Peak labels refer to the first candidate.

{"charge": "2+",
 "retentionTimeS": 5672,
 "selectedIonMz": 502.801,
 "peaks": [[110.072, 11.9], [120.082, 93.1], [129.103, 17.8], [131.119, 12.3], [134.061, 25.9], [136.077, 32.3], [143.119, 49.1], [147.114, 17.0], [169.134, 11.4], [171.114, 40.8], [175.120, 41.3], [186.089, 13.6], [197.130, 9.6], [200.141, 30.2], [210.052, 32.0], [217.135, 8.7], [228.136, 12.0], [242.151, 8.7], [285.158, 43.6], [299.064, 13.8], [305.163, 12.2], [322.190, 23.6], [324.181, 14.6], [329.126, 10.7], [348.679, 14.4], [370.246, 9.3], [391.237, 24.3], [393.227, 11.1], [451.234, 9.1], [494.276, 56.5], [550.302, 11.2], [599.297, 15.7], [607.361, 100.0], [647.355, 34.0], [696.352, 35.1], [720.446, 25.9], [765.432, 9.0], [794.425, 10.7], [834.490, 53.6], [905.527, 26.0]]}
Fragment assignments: {"y5": 607.361, "imm. F": 120.082, "y4": 494.276, "y7": 834.490, "a2": 143.119, "b3": 285.158, "y1": 175.120, "b2": 171.114, "internal-NI-CO": 200.141, "y8": 905.527, "y6": 720.446, "y2": 322.190, "internal-AN": 186.089, "y2-NH3": 305.163, "internal-NI": 228.136, "y3": 393.227}
Peptide matches:
1) VANILTAFR 99%
Elemental formula: C46H77N13O12; Calculated monoisotopic mass: 1003.5815 Da; Explained intensity: 61%; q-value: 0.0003; Order not fixed by the main ion series: none

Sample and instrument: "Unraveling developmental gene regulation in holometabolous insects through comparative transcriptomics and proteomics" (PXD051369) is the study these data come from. Biological source: Bombyx mori. Peptides were produced with trypsin as the protease. The mass spectrometer used was Orbitrap Exploris 480, with HCD as the fragmentation method.